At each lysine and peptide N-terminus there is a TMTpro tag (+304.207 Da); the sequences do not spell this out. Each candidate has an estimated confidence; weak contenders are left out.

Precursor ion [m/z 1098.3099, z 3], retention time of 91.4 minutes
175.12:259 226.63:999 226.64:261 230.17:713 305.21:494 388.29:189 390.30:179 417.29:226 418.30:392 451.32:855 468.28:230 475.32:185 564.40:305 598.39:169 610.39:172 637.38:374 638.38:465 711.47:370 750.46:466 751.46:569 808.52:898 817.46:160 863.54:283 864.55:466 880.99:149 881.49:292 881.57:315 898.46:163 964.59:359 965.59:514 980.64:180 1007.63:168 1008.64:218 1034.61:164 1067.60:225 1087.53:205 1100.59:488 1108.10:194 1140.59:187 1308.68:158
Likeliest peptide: YNTFGEALKQPDGIAVVGIFLK
Est. probability: 0.90
Also possible: -
Modifications: only the fixed ones
Formula: C136[13C]21H249N29[15N]6O40
Mass error: +0.8 ppm
Bonds covered: 8 of 21
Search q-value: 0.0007
From protein: Carbonic anhydrase 3 (Ca3, P16015)
Residues: 127-148
Observed mass: 3291.908 Da
Peak assignments: y1+ at 451.32, intact tag at 305.21, y5-NH3+ at 864.55, y3+ at 711.47, y5+ at 881.57, y2+ at 564.40, b10++ isotope at 881.49, b1+ at 468.28, b7+ at 1087.53, y6+ at 980.64, b10++ at 880.99

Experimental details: The sample was sourced from Mus musculus. Sample conditions: material: tibialis anterior muscle; fraction: 42. Enzyme: trypsin. Instrument used: Orbitrap Exploris 480. Fragmentation used: HCD.